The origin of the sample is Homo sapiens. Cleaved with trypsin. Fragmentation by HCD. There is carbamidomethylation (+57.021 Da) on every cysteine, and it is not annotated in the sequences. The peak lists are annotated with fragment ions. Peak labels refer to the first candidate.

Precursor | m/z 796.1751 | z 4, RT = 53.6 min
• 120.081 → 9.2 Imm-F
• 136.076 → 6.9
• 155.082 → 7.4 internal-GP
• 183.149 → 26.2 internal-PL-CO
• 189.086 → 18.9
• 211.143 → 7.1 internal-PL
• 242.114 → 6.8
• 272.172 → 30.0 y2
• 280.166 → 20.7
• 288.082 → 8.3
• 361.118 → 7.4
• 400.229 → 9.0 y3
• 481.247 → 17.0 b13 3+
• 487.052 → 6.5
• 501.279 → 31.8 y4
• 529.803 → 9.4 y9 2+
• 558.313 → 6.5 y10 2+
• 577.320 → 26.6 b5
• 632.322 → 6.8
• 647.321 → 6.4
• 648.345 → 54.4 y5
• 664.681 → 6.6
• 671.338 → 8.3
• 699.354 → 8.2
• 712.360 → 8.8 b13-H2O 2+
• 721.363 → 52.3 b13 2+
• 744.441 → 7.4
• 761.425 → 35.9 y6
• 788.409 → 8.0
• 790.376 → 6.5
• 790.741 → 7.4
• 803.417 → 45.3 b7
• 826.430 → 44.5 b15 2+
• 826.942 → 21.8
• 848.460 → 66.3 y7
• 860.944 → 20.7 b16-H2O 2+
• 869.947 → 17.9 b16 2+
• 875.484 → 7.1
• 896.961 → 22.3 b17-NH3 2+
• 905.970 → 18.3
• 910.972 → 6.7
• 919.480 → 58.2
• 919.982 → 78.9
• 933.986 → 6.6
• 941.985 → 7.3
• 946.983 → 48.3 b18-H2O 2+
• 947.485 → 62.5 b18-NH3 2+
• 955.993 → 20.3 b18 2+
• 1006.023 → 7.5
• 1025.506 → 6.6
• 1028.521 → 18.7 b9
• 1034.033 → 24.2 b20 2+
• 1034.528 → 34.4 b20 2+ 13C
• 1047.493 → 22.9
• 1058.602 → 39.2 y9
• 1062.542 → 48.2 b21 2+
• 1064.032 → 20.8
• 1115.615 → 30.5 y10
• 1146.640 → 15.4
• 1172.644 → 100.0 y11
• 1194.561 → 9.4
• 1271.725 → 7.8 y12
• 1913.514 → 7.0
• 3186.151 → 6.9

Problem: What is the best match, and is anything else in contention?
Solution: (+42.01)-ALRGHPEPQPTNTPLSATVGGPISLFTQPR (firm)

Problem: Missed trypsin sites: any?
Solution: 1; cleavage was missed after R3.

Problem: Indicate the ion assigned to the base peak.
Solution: m/z: 1172.644 | Ion: y11 | Description: the last 11 residues (GGPISLFTQPR), charge 1+

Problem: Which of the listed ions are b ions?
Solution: b5, b7, b9, b13, b15, b16, b18, b20 and b21.

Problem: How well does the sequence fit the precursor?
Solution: That is an error of +1.0 ppm, since the calculated m/z is 796.1743.